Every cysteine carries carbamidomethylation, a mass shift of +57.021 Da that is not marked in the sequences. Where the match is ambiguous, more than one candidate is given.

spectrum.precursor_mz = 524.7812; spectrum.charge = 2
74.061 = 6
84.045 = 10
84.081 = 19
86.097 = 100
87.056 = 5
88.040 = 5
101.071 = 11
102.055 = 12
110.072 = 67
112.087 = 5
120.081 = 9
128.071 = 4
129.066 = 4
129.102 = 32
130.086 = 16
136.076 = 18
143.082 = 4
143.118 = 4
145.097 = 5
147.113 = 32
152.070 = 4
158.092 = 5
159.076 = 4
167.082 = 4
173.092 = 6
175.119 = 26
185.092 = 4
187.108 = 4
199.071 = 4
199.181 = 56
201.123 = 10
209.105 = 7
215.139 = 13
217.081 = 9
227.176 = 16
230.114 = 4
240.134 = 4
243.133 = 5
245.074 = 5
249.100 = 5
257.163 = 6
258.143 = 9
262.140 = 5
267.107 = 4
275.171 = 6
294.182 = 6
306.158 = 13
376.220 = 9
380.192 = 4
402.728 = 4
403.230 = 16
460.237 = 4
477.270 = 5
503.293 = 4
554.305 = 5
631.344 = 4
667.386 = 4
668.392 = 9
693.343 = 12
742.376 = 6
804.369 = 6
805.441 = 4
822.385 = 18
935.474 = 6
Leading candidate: LLESETTQK
Certainty: 0.99
Calculated mass: 1047.5448 Da | Explained intensity: 58% | Bond coverage: 7 of 8 | From protein: TPR_MLP1_2 domain-containing protein (npp-21, Q5WRT9) | Taxon: Caenorhabditis elegans | Measured neutral mass: 1047.548 Da | Order not shown by the fragments: S4-E5
Assignments: [(74.061, "imm T"), (84.045, "imm E-H2O"), (84.081, "imm K-NH3"), (86.097, "imm L/I"), (101.071, "imm Q"), (102.055, "imm E"), (129.102, "y_1-H2O"), (130.086, "y_1-NH3"), (147.113, "y_1"), (199.071, "int(ES-H2O)"), (199.181, "a_2"), (215.139, "int(LE-CO)"), (217.081, "int(ES)"), (227.176, "b_2"), (230.114, "int(TQ)"), (243.133, "int(LE)"), (257.163, "y_2-H2O"), (258.143, "y_2-NH3"), (275.171, "y_2"), (376.220, "y_3"), (460.237, "y_4-NH3"), (477.270, "y_4"), (693.343, "y_6"), (804.369, "y_7-H2O"), (822.385, "y_7"), (935.474, "y_8")]

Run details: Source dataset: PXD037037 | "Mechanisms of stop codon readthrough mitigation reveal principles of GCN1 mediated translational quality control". The study's record names Caenorhabditis elegans and Homo sapiens. Cleavage enzyme: trypsin. Recorded with HCD fragmentation (instrument: Q Exactive HF).